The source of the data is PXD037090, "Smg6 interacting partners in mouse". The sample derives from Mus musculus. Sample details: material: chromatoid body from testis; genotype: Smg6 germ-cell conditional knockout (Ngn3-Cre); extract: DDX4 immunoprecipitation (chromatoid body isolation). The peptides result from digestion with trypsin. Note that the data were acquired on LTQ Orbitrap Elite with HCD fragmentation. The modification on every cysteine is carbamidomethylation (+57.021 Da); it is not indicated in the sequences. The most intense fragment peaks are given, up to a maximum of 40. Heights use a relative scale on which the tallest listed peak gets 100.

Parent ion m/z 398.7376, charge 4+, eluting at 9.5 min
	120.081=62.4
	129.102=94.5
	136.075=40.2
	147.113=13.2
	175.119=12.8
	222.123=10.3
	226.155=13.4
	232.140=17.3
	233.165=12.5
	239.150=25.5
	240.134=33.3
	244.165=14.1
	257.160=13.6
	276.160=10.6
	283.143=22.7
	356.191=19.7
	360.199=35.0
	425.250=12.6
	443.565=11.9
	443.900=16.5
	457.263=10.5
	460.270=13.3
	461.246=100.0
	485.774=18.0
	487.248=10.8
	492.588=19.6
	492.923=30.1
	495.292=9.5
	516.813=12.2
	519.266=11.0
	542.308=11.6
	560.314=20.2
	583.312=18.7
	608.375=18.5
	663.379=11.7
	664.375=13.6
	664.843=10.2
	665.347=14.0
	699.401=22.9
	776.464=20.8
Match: KQPAPKPTALVTQGR - 0.99
Calculated monoisotopic mass: 1590.9206 Da | Error: +0.5 ppm | Taxon: Mus musculus | Residues the ladder does not order: K1-Q2, P3-A4, P5-A9
Ions assigned:
120.08 b2-H2O^2
175.12 y1
222.12 y4-H2O^2
226.16 int. PK
232.14 y2
239.15 b2-H2O
240.13 b2-NH3
257.16 b2
360.20 y3
425.25 b4
460.27 b9^2
461.25 y4
495.29 int. PKPTA
516.81 b10^2
542.31 y5-H2O
560.31 y5
608.38 int. PKPTAL